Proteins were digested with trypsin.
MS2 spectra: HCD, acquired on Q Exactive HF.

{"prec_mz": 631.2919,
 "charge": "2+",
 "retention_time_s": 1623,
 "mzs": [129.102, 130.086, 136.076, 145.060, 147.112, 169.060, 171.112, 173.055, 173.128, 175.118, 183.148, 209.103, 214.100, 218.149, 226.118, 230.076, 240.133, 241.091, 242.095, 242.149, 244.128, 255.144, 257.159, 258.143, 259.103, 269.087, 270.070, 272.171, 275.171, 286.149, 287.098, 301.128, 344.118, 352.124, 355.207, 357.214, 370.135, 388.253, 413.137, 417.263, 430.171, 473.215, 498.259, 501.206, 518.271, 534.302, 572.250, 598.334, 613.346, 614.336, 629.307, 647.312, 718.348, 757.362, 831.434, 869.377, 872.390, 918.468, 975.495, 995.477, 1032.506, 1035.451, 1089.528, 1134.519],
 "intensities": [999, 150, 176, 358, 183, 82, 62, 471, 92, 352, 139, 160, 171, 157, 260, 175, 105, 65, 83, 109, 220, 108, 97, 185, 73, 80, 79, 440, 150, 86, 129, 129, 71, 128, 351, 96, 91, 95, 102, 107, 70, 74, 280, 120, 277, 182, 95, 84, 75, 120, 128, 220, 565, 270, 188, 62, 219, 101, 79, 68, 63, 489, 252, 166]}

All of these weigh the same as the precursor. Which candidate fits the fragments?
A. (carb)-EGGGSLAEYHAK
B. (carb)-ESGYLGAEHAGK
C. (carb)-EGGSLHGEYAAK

The peptide is (carb)-EGGGSLAEYHAK (A). Matched b and y ion counts: 15 for A, 4 for B and 8 for C.

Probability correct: 90%
Fragment matches:
ion	m/z
y1-H2O	129.102
y6	718.348
b1	173.055
a1	145.060
y3	355.207
y4	518.271
y11	1089.528
y5	647.312
y7	831.434
int. GSL	258.143
y1	147.112
Imm-Y	136.076
b2	230.076
y2	218.149
y1-NH3	130.086
b3	287.098
y5-H2O	629.307
int. AEYH	501.206
int. GSL-H2O	240.133
b5-H2O	413.137
y8	918.468
b3-H2O	269.087
y9	975.495
a3	259.103
b4	344.118
int. EYH	430.171
y10	1032.506